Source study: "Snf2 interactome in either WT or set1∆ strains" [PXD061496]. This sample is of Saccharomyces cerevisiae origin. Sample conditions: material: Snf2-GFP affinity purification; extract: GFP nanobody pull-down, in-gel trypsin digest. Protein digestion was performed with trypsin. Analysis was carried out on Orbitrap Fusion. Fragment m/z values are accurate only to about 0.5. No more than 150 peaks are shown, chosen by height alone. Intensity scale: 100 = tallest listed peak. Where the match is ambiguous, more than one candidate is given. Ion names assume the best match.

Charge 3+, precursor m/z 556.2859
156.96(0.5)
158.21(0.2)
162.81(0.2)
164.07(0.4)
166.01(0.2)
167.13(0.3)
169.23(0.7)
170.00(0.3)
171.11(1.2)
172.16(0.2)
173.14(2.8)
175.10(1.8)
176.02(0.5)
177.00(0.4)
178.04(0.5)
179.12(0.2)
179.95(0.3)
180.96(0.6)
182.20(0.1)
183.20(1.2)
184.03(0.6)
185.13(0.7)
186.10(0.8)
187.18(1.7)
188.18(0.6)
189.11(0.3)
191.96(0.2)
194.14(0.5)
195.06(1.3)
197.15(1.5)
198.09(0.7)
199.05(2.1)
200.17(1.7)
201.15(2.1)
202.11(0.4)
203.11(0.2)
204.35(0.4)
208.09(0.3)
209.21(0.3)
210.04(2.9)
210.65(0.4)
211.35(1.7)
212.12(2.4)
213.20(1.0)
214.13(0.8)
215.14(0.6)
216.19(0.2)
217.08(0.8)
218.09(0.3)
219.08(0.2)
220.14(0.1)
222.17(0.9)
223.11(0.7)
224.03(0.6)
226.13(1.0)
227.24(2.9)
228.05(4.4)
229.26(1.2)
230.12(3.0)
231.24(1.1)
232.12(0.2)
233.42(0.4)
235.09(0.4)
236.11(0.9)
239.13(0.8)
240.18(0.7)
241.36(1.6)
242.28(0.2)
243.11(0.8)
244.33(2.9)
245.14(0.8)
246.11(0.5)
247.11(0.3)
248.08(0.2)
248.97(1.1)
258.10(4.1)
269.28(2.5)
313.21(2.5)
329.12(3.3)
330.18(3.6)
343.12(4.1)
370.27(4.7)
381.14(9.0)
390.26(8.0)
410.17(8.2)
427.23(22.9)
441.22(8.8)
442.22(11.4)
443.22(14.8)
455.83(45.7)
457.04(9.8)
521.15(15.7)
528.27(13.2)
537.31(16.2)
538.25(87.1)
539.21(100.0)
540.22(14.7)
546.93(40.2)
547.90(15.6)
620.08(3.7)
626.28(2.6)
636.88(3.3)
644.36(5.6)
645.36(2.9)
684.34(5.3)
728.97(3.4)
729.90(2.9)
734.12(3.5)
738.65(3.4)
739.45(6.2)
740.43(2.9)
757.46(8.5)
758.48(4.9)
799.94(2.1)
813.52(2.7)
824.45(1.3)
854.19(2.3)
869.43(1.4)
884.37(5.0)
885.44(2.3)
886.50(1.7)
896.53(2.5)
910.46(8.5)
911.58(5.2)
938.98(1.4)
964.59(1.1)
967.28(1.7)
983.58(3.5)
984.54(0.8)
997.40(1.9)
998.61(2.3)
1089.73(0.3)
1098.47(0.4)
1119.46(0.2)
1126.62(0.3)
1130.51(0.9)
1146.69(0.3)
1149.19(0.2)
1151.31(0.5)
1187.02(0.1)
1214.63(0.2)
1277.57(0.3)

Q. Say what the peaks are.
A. 390.26: y3, 537.31: y4, 269.28: y4++, 684.34: y5, 813.52: y6, 910.46: y7, 455.83: y7++, 620.08: y10++, 734.12: y12++, 201.15: b2, 330.18: b3, 644.36: b6, 757.46: b7, 983.58: b9, 546.93: y9-H2O++, 539.21: b5-H2O, 626.28: b6-H2O, 739.45: b7-H2O, 370.27: b7-H2O++, 173.14: a2, 540.22: b5-H2O iso1, 645.36: b6 iso1, 758.48: b7 iso1, 911.58: y7 iso1, 984.54: b9 iso1

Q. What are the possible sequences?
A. SIEVQSLPEFFTNR (confident)

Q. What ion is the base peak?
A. The peak at m/z 539.21 is the ion b5-H2O, which here means the first 5 residues (SIEVQ), charge 1+ after loss of water.

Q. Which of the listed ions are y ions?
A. y3, y4, y5, y6, y7, y10 and y12.

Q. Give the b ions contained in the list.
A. b2, b3, b6, b7 and b9.

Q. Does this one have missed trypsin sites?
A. None were missed.